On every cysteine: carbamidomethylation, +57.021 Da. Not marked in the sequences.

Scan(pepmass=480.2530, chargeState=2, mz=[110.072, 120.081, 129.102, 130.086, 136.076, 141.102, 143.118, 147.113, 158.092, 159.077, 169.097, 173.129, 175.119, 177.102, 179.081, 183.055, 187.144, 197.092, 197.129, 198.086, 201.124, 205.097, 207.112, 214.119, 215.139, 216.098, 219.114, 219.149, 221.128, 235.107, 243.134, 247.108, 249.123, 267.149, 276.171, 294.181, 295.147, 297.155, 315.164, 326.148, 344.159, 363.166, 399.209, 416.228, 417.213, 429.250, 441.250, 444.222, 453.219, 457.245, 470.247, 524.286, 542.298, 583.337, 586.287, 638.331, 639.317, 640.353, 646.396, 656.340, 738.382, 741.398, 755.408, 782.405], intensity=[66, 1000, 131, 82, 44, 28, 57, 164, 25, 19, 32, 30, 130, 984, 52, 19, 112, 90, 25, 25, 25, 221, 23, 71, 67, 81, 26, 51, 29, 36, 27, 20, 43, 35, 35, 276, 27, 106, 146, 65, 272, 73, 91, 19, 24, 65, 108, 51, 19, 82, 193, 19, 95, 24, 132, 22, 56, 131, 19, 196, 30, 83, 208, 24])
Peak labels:
* 120.081 = Imm-F
* 129.102 = y1-H2O
* 130.086 = y1-NH3
* 147.113 = y1
* 177.102 = a2
* 198.086 = NT-H2O internal
* 205.097 = b2
* 214.119 = VN internal
* 216.098 = NT internal
* 221.128 = TF-CO internal
* 249.123 = TF internal
* 276.171 = a3
* 294.181 = y2
* 297.155 = VNT-H2O internal
* 315.164 = VNT internal
* 363.166 = NTF internal
* 441.250 = y3
* 524.286 = y4-H2O
* 542.298 = y4
* 638.331 = y5-H2O
* 639.317 = y5-NH3
* 656.340 = y5
* 738.382 = y6-NH3
* 755.408 = y6
Rank 1: GFVNTFFK - 0.99
Modified residues: none; Error: +0.2 ppm; Explained intensity: 64%; Source protein: Protoporphyrinogen oxidase (LOC118268471, A0A2H1WFD0); Residues: 200-207; Protein's organism: Spodoptera frugiperda; Precursor neutral mass: 958.491 Da; Residues the ladder does not order: G1-F2

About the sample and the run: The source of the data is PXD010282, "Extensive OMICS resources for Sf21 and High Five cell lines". Species in the dataset: Spodoptera frugiperda and Trichoplusia ni. Conditions of this sample: strain: Sf21; material: cells; extract: tryptic peptides, high pH reversed-phase prefractionated; method: MaxQuant Andromeda peak list, HCD FTMS. Proteins were proteolysed with trypsin. Multiply charged fragments may be listed at their singly charged m/z, since the data were charge-deconvoluted.